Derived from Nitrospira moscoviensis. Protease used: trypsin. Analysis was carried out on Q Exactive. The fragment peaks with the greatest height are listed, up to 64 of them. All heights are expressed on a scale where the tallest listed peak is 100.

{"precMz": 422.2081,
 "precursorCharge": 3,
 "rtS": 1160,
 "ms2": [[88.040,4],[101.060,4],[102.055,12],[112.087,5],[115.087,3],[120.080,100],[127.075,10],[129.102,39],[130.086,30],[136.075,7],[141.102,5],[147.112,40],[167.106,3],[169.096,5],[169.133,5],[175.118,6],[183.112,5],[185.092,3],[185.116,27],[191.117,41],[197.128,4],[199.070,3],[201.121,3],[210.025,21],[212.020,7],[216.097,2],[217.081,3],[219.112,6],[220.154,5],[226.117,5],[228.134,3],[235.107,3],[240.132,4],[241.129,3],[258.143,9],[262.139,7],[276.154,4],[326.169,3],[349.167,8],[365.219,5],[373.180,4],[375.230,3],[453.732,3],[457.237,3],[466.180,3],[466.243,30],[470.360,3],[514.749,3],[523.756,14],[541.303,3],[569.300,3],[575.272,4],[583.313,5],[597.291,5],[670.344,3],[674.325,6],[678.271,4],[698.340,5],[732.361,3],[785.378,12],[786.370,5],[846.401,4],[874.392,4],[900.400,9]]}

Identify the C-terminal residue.
It is lysine (K).

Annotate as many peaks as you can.
147.112: y1, 262.139: y2, 349.167: y3, 674.325: y6, 466.243: y8^2, 523.756: y9^2, 597.291: y10^2, 219.112: b2, 129.102: y1-H2O, 130.086: y1-NH3, 457.237: y8-H2O^2, 514.749: y9-H2O^2, 191.117: a2, 169.133: internal PV-CO, 197.128: internal PV, 199.070: internal DT-H2O, 217.081: internal DT, 326.169: internal PVE, 373.180: internal DTR, 88.040: imm(D), 102.055: imm(E), 112.087: imm(R-NH3), 120.080: imm(F)

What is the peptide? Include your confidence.
  AFDTRPVESDK: 99%